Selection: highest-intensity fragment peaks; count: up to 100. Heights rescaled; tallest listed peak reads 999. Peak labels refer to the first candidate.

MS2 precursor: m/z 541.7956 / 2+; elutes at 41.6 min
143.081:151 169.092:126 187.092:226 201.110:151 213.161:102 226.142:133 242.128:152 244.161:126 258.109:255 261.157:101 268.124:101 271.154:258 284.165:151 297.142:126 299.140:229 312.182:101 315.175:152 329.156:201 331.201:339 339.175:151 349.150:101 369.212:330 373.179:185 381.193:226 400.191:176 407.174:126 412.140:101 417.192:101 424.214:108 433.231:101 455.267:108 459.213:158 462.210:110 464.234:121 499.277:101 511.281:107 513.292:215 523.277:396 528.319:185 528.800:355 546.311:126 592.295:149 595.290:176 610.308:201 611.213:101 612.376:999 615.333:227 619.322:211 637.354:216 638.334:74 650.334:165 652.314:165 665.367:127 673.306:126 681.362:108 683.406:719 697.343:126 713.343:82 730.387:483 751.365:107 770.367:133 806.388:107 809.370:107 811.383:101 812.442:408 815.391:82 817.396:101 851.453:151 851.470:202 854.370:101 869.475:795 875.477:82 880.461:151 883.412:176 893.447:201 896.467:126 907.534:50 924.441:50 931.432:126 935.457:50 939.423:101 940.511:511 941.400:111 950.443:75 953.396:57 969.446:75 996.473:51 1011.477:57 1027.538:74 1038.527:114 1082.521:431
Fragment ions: b(2)+ = 143.081, y(2)+ = 244.161, AGE internal = 258.109, y(3)+ = 331.201, PALS internal = 369.212, y(6)+ = 612.376, y(7)+ = 683.406, y(8)+ = 812.442, y(9)-H2O+ = 851.470, y(9)+ = 869.475, y(10)+ = 940.511
Putative peptide: AAAGEAPALSPK
Conf.: 99%
Modified residues: none | Error: -0.1 ppm | Explained intensity: 29% | Bonds covered: 7 of 11 | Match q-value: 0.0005 | Precursor neutral mass: 1081.577 Da | Residues the ladder does not order: P7-L9, P11-K12

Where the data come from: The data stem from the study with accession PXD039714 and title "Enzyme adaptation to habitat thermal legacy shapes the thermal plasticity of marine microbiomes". Conditions of this sample: organism: marine sediment microbial community; material: marine sediment proteome. The peptides come from proteins digested with trypsin. For these measurements the instrument was TripleTOF 5600.